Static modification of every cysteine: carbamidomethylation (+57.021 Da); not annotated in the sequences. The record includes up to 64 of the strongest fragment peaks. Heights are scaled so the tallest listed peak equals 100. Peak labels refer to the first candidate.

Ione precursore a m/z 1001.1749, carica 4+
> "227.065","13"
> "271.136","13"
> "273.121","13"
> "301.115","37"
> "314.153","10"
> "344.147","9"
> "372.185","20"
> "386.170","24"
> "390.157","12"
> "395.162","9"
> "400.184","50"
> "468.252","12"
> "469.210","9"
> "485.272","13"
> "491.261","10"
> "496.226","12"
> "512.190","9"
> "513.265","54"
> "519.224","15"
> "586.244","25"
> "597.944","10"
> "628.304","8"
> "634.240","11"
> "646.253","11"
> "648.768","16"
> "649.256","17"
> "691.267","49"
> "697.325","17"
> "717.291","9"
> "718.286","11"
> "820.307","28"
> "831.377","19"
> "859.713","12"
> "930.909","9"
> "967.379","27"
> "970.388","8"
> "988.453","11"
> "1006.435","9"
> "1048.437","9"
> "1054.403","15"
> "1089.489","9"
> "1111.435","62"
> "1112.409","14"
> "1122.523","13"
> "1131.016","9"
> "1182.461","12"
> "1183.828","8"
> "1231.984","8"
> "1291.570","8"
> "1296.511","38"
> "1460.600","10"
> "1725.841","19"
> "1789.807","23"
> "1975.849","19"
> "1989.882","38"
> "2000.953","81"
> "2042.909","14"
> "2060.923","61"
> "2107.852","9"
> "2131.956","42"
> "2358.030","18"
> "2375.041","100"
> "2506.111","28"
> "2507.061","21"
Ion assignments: [(273.12, "a3"), (301.12, "b3"), (386.17, "internal-AAQD"), (400.18, "b4"), (485.27, "a5"), (513.27, "b5"), (519.22, "y4"), (634.24, "y5"), (648.77, "y13^2"), (691.27, "y6"), (697.33, "b7-17"), (820.31, "y7"), (930.91, "b17^2"), (967.38, "y8"), (1054.40, "y9"), (1111.44, "y10"), (1182.46, "y11"), (1296.51, "y13"), (1789.81, "b16"), (1989.88, "b18"), (2042.91, "b19-18"), (2060.92, "b19"), (2131.96, "b20"), (2358.03, "b22-17"), (2375.04, "b22"), (2506.11, "b23")]
Potential peptides:
1) GENVINSQFEEDRAAEAEAAQDMAEGGAGSFEGDHYEA (confidence 99%)
Modified residues: none; Chemical formula: C165H241N47O68S; Theoretical neutral mass: 4000.6566 Da; Error: +3.5 ppm; Intensity explained: 61%; Precursor neutral mass: 4000.670 Da

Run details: The origin of the sample is Caulobacter vibrioides NA1000. Experimental condition: strain: NA1000; material: whole cells. The peptides result from digestion with trypsin. The measurements were made on timsTOF Pro.